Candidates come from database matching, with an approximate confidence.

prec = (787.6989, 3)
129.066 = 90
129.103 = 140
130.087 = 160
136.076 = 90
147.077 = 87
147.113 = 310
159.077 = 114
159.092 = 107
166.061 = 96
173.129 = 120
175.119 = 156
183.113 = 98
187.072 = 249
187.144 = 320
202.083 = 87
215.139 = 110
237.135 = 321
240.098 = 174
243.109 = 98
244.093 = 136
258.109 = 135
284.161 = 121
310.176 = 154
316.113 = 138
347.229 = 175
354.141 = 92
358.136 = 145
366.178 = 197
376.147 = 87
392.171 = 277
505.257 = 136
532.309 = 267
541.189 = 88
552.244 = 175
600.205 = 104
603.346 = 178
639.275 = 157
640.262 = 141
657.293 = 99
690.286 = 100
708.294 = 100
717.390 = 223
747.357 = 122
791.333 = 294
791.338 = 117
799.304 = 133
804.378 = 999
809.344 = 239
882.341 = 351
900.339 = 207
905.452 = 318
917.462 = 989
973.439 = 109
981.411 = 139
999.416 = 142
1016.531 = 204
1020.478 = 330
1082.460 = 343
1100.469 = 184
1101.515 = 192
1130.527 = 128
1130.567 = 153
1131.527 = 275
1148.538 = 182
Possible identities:
1) VHEADSC[Carbamidomethyl]TVTIQDGMNAGQTVK [very strong]
PTMs: carbamidomethylation on C7 | Monoisotopic mass: 2360.0737 Da | Error: +0.5 ppm | Matched intensity: 38% | Bonds covered: 15 of 21 | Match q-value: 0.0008 | Protein's organism: Spodoptera frugiperda | Precursor neutral mass: 2360.075 Da | Residues whose order the peaks leave open: V1-H2, A4-D5, T8-V9, G14-M15, G18-Q19, T20-V21
Matched peaks: 129.103 = y(1)-H2O, 130.087 = y(1)-NH3, 147.113 = y(1), 237.135 = b(2), 243.109 = int. NAG, 316.113 = int. EAD, 347.229 = y(3), 366.178 = b(3), 532.309 = y(5), 552.244 = b(5), 603.346 = y(6), 639.275 = b(6), 717.390 = y(7), 799.304 = b(7), 882.341 = b(8)-H2O, 905.452 = y(9), 981.411 = b(9)-H2O, 999.416 = b(9), 1020.478 = y(10), 1082.460 = b(10)-H2O, 1100.469 = b(10), 1130.527 = y(11)-H2O, 1148.538 = y(11)

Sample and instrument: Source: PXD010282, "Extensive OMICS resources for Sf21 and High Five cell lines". Species listed for the study: Spodoptera frugiperda and Trichoplusia ni. Sample details: strain: Sf21; material: cells; extract: tryptic peptides, high pH reversed-phase prefractionated; method: MaxQuant Andromeda peak list, HCD FTMS. For digestion, trypsin was used. Charge deconvolution was applied to those fragments whose charge was readable.